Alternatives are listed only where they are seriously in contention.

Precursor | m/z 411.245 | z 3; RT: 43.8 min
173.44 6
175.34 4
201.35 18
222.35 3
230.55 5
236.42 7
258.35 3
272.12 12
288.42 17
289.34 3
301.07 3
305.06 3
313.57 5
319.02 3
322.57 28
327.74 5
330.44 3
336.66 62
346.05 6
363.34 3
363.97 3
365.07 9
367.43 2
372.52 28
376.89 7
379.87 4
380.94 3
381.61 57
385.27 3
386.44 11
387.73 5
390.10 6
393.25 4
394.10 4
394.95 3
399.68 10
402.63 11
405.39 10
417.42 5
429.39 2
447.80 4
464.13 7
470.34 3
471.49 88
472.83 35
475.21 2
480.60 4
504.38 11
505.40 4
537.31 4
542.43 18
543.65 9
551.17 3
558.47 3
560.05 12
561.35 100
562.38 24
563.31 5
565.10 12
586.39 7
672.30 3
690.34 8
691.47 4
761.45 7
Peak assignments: b3 2+ or y5-H2O 2+ (272.12) | y2 (288.42) | b4 2+ (336.66) | b5 2+ (365.07) | y7 2+ (381.61) | parent-H2O 3+ (405.39) | y3 (417.42) | b2 (471.49) | b7 2+ (472.83) | y4 (504.38) | y4 isotope (505.40) | b3 (542.43) | y8 2+ (560.05) | y5 (561.35) | y5 isotope (562.38) | y6 (690.34) | y6 isotope (691.47) | y7 (761.45)
Candidate sequences: {"LK(+229.16)AEGSEIR": "secure, 99%"}
Mods: a TMT 6/10/11-plex tag on K2
Calculated mass: 1230.7135 Da
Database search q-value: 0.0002
Protein match: Protein disulfide-isomerase (P4hb, P09103)
Protein positions: 72-80
Species: Mus musculus
Measured neutral mass: 1230.713 Da
Order taken from the database: I8-R9

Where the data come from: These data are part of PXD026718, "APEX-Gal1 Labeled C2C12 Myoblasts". organism=Mus musculus. Sample details: strain: C2C12; material: myoblast cells; treatment: APEX-galectin-1 proximity labeling; extract: streptavidin enrichment of biotinylated proteins. Proteolysis: trypsin. For these measurements the instrument was Orbitrap Fusion and fragmentation was done by CID. Fragment m/z values are accurate only to about 0.5.